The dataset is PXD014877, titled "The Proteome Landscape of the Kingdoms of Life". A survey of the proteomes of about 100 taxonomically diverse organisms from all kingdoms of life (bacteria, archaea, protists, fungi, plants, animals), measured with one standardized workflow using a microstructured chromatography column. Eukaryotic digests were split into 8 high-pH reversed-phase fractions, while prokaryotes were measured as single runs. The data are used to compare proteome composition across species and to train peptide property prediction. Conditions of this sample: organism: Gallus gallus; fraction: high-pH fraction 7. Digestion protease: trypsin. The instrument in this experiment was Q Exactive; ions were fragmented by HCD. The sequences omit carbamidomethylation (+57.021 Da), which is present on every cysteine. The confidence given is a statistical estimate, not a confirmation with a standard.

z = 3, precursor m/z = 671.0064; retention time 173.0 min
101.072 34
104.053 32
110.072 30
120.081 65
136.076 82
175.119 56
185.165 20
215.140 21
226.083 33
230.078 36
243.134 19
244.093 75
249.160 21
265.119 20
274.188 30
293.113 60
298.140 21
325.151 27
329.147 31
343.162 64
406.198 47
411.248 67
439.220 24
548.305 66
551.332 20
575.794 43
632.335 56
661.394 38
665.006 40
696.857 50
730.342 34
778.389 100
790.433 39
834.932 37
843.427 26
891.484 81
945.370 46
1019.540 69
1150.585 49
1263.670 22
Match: QDVIYELMQTELHHVR
P(correct): 99%
PTMs: none
Elemental formula: C88H139N25O27S
Monoisotopic mass: 2009.9993 Da
Bonds covered: 14 of 15
From protein: Rho/Rac guanine nucleotide exchange factor 2 (ARHGEF2, A0A8V1A3N6)
Taxon: Gallus gallus
What each peak is:
101.072	a1
104.053	imm(M)
110.072	imm(H)
136.076	imm(Y)
175.119	y1
215.140	internal EL-CO
226.083	b2-H2O
243.134	internal EL
244.093	b2
265.119	internal YE-CO
274.188	y2
293.113	internal YE
325.151	b3-H2O
343.162	b3
406.198	internal IYE
411.248	y3
439.220	b4-NH3
548.305	y4
575.794	y9^2
632.335	y10^2
661.394	y5
665.006	p-H2O^3
696.857	y11^2
730.342	b6-H2O
778.389	y12^2
790.433	y6
834.932	y13^2
843.427	b7-H2O
891.484	y7
1019.540	y8
1150.585	y9
1263.670	y10